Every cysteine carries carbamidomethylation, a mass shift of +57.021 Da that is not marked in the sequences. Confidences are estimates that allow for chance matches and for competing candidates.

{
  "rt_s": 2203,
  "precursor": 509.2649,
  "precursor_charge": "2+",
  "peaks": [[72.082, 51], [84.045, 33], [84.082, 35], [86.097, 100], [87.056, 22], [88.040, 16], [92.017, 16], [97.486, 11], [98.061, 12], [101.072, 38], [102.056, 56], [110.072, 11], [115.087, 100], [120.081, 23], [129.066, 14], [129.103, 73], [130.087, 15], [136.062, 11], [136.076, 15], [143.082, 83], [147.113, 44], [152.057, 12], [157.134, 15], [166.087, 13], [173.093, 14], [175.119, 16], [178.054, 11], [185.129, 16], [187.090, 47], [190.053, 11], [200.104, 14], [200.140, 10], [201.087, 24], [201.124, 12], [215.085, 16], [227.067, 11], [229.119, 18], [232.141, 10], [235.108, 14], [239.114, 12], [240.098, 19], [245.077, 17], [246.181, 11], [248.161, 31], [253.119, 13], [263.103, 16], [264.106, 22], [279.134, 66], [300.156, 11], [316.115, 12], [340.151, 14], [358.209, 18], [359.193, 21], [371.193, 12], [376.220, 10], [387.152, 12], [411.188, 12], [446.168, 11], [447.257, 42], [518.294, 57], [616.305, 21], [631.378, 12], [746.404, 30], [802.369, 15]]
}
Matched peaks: 115.09 is a2 | 86.10 is L/I immonium | 143.08 is b2 | 129.10 is y1-H2O | 518.29 is y5 | 102.06 is E immonium | 147.11 is y1 | 447.26 is y4 | 101.07 is Q immonium | 84.08 is K-NH3 immonium | 84.05 is E-H2O immonium | 248.16 is y2 | 746.40 is y7 | 359.19 is y3-NH3 | 358.21 is y3-H2O | 88.04 is D immonium | 130.09 is y1-NH3 | 631.38 is y6 | 316.12 is int AED | 371.19 is int DLAA | 387.15 is b4 | 300.16 is int DLA | 376.22 is y3
Candidate sequences:
- AAEDLAAQTK [99%]
PTMs: none
Molecular formula: C42H72N12O17
Theoretical neutral mass: 1016.5138 Da
Precursor mass error: +1.4 ppm
Bonds covered: 8 of 9
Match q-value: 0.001
Neutral mass: 1016.515 Da

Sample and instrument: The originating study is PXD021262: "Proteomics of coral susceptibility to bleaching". Conditions of this sample: organism: Montipora capitata; material: coral tissue and skeletal matrix. The protease used was trypsin. The mass spectrometer used was Q Exactive, with HCD as the fragmentation method.